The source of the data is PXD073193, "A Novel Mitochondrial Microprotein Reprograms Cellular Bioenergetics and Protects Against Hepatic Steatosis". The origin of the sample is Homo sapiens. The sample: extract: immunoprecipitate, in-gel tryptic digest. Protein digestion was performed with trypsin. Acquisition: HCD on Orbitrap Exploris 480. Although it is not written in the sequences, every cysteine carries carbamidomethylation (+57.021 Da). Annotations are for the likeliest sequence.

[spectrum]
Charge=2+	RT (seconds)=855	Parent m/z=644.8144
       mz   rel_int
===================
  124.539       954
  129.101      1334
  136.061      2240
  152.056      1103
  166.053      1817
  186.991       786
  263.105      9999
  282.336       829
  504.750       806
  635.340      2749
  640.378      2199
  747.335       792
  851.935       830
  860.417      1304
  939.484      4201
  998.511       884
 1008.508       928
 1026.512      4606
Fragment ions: 166.053 y1; 263.105 y2; 640.378 b5; 939.484 b8; 1026.512 b9; 1008.508 b9-18; 504.750 b9-18(2+)
Peptide call: IIRQEPSDSPM(ox)
Confidence in the match: good, 90%
Other candidates: none in contention
PTMs: oxidation on M11 | Molecular formula: C53H89N15O20S | Monoisotopic mass: 1287.6129 Da | Precursor mass error: +1.0 ppm | Backbone bonds with an ion: 4 of 10 | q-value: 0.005 | Protein match: Desmoglein-1 (DSG1, Q02413) | Organism: Homo sapiens